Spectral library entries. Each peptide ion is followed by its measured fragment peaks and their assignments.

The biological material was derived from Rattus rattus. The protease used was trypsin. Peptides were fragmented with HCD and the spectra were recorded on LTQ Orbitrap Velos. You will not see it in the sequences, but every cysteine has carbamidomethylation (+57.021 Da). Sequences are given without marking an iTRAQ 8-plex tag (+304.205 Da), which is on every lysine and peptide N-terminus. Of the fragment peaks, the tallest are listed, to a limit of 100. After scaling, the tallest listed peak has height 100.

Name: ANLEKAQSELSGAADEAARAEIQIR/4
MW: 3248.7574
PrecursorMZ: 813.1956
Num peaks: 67
141.094 2
143.101 2
145.102 2
147.110 2
175.119 7 y1
201.184 10
203.184 5
205.191 2
219.194 5
221.194 2
305.212 1 whole tag
376.248 6 b1
388.282 1
429.089 16
445.120 100
445.236 6
447.096 2
490.289 4 b2
514.303 3 y9++
529.345 4 y4
575.376 1 a3
578.826 15 y10++
582.859 3 b5++
603.376 3 b3
618.379 2 b6++
658.378 2 y5
671.862 2 y12++
672.353 1 y19+++
681.918 1
682.408 2 b7++
729.430 3 y6
732.416 5 b4
735.887 3 y14++
749.442 1
779.404 5 y15++
790.445 4 b9++
808.939 1 precursor-NH3++++
835.944 6 y16++
840.461 2
900.461 3 y17++
939.552 1 y8-NH3
943.985 5 y18++
959.171 2
976.518 1
982.524 6
988.522 1
999.498 2 y19-NH3++
999.985 2 y19-NH3++ isotope
1008.025 2 y19++
1008.503 2
1010.872 1
1011.187 3
1029.870 2
1030.544 2
1030.899 1
1031.878 1
1036.215 1
1043.527 4 y20++
1048.049 1
1059.634 1
1270.658 1
1286.173 2
1321.174 2
1322.143 2
1364.202 2
1471.614 1
1822.559 1
Confidence in the match: very strong

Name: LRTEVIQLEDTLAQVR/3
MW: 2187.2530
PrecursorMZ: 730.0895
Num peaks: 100
101.071 26 imm. Q
102.055 14 imm. E
110.071 23
112.087 7 imm. R-NH3
133.086 8
136.076 15
139.087 4
141.094 21
143.101 14
145.102 11
147.110 18
149.117 4
158.092 15 y1-NH3
159.104 10
161.111 6
163.111 8
175.087 7
175.119 43 y1
183.113 7
187.126 5
187.144 5 internal TL-CO
197.129 12 internal TL-H2O
200.103 11 internal AQ
201.184 43
203.184 27
205.190 13
214.155 6 internal IQ-CO
215.139 13 internal TL
217.082 6 internal DT
219.194 22
221.194 11
223.200 5
225.123 5 internal LE-H2O
227.065 5 internal ED-H2O
242.150 10 internal IQ
243.134 9 internal LE
245.077 6 internal ED
257.161 9 y2-NH3
274.187 8 y2
287.701 6 b2++
305.210 11 whole tag
312.155 8 internal TEV-H2O
328.114 6
330.166 6 internal TEV
367.209 7
368.191 5
376.246 4
380.735 5
385.219 7 y3-NH3
388.749 36
401.204 5 internal DTLA
402.246 16 y3
402.747 100 b4++
404.279 5
418.294 18 b1
429.089 5
438.284 26
439.229 5
441.197 8
445.120 26
451.315 22
451.786 8
452.280 48 b5++
473.283 26 y4
491.293 15
494.825 14
508.334 6
508.822 26 b6++
517.335 12
532.383 5
547.832 5
557.371 9 b2-NH3
558.857 9
572.852 43 b7++
586.367 17 y5
597.365 11
606.884 6
629.395 5 b8++
643.389 5
662.366 7
687.414 49 y6
751.423 8 b10++
776.490 12 a4
787.459 24 b4-NH3
802.443 28 y7
804.485 47 b4
840.497 5
875.559 13 a5
886.524 11 b5-NH3
903.553 35 b5
913.471 6 y8-H2O
919.495 4
931.483 25 y8
988.644 26 a6
1016.636 20 b6
1044.568 19 y9
1116.700 9 a7
1144.697 8 b7
1155.608 9 y10-NH3
1156.595 5 y10-NH3 isotope
Confidence in the match: very strong

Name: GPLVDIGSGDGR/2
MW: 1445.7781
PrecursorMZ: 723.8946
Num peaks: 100
101.071 3
102.055 3
110.071 3
112.087 4 imm. R-NH3
126.954 4
136.076 7
139.087 5
141.094 9
143.101 10
145.103 9
147.109 9
149.117 4
155.082 2
157.098 3
158.092 11 y1-NH3
159.104 5
161.111 5
163.111 6
165.118 2
169.134 6
172.108 3
175.087 12
175.119 21 y1
183.149 5 internal PL-CO
188.152 3
197.129 3
201.184 35
203.184 22
205.190 11
211.144 5 internal PL
213.105 3
215.114 7 y2-NH3
218.092 2
219.194 15
221.194 9
223.201 5
232.140 100 y2
239.093 2
241.100 5
246.087 10
259.110 3
268.166 3
274.188 4
304.228 2
305.210 8 whole tag
312.131 3
314.153 2
317.110 3 internal GSGD
326.192 3
330.141 3 y3-NH3
346.186 4
354.184 5
362.231 51 b1
387.163 3 y4-NH3
404.189 4 y4
420.236 6
425.239 8 internal PLVD
429.089 7
434.252 3
444.553 3
444.893 2
445.120 84
445.233 3
451.315 8
482.262 3
491.224 4 y5
513.207 2
531.216 6 y6-NH3
544.373 11 a3
548.242 14 y6
549.236 2 y6 isotope
558.782 4
572.367 15 b3
632.313 3
633.374 3
643.316 4 y7-H2O
643.442 5 a4
644.301 4 y7-NH3
661.326 83 y7
671.437 7 b4
691.371 6
716.411 3
759.332 4 y8-NH3
776.351 16 y8
786.464 21 b5
862.375 2
875.421 9 y9
899.548 2 b6
988.505 5 y10
1026.473 2
1085.559 22 y11
1124.571 6
1142.581 60
1215.648 2 b10
1226.596 2
1228.599 4
1286.679 2
1300.684 2
1302.685 2
1304.682 2
Confidence in the match: very strong

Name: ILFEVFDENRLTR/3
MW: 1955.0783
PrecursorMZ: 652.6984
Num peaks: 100
102.055 24 imm. E
110.071 27
112.087 17 imm. R-NH3
128.062 4
130.098 5
139.087 7
141.094 18
143.101 15
145.102 13
147.108 12
157.098 8
158.093 13 y1-NH3
159.104 24
161.111 23
163.111 20
165.118 8
175.119 89 y1
183.114 4
199.180 24
201.123 11
201.184 36
203.184 15
205.190 8
215.141 8
219.150 5
219.195 13
221.194 6
227.176 15
233.164 25
249.124 17
254.125 8
259.141 4 y2-NH3
261.160 19
263.106 5
271.175 8
274.194 7
276.167 14 y2
277.118 35
283.191 4
288.203 49
304.228 12
305.209 17 whole tag
313.195 7
321.688 12 y5-NH3++
329.221 7
330.202 18 y5++
376.185 6 internal FEV
385.719 8 y6-H2O++
386.208 5 y6-NH3++
389.252 17 y3
390.203 8 internal LFE
390.298 15 a1
394.723 34 y6++
400.188 5 internal ENR
417.288 9
418.294 100 b1
434.255 10
445.120 44
451.320 4
503.285 6
503.382 5 a2
517.363 12
518.240 4
525.772 6 y8++
530.362 4
531.378 40 b2
575.309 9 y9++
599.357 4
603.375 5
630.446 6
632.343 8
642.368 13 y5-NH3
648.331 8
650.453 5 a3
678.449 19 b3
679.469 4
713.367 7 y11++
728.407 9
746.414 4
759.495 11
761.422 5
770.406 6
771.407 20 y6-NH3
788.440 5 y6
807.486 13 b4
826.460 6
826.944 4
843.419 4
886.434 15 y7-NH3
887.451 6 y7-NH3 isotope
894.456 4
990.513 6
998.598 9
1008.525 5
1015.605 5
1033.503 17 y8-NH3
1132.570 8 y9-NH3
1150.593 4
1245.188 4
1515.728 5
Confidence in the match: strong
Alternatives: LLFEVFDENRLTR [very weak]